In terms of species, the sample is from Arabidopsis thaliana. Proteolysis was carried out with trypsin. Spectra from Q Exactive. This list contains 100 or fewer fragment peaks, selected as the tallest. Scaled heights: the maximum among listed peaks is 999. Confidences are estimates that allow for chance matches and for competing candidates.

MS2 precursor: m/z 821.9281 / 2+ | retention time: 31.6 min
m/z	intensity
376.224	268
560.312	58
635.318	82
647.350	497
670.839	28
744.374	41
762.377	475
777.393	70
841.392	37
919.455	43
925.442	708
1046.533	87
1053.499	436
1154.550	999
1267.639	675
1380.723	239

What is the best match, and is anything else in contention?
VYILTQYN[Deamidated]SASLNR
Posterior probability: 0.99

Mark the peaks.
376.224 = b3, 560.312 = y5, 647.350 = y6, 744.374 = y7-H2O, 762.377 = y7, 925.442 = y8, 1053.499 = y9, 1267.639 = y11, 1380.723 = y12

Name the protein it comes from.
Glucose-1-phosphate adenylyltransferase large subunit 1, chloroplastic (ADG2, P55229), residues 139 to 152; the same sequence is also encoded elsewhere (other genes: 3).

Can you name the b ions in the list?
b3.